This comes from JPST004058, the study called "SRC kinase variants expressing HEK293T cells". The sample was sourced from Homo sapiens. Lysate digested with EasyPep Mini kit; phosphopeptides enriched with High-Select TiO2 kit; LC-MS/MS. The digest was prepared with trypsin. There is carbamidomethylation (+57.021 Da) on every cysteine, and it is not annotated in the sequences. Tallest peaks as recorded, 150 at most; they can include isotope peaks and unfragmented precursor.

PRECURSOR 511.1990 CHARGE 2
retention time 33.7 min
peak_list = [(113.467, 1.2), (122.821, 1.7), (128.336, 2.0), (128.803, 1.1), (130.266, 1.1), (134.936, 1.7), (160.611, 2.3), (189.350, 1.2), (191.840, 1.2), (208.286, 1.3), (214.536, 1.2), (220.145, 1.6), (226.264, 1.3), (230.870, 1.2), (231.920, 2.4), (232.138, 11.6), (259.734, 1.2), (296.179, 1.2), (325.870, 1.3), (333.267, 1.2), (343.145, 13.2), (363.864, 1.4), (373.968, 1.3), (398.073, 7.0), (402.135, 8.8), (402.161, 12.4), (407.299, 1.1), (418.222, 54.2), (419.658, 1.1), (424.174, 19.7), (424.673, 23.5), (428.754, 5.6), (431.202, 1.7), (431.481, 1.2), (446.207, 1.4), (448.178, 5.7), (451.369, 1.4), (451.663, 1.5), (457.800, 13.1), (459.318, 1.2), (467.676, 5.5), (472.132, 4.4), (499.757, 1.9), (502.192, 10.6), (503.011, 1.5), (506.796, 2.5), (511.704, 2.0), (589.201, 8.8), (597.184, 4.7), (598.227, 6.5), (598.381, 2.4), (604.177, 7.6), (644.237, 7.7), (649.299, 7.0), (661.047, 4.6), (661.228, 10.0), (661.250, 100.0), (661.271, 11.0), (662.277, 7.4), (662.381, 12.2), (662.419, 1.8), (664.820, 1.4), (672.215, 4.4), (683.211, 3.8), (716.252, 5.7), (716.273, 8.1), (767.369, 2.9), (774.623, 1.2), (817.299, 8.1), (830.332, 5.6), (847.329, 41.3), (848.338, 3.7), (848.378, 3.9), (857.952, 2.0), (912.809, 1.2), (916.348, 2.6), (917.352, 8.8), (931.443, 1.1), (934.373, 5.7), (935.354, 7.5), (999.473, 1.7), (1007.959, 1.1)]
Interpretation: SSWY[Phospho]WGR (0.99)
Mods: phosphorylation on Y4
Bonds covered: 5 of 6
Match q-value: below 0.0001
Precursor neutral mass: 1020.383 Da
Order not shown by the fragments: G6-R7
What each peak is: y2 (232.138); y3 (418.222); y4 (661.250); y5 (847.329); y5^2 (424.174); y6 (934.373); y6^2 (467.676); b4 (604.177); y6-H2O (916.348); y6-NH3 (917.352); b3-H2O (343.145); precursor-H2O^2 (502.192); y5+i (848.338)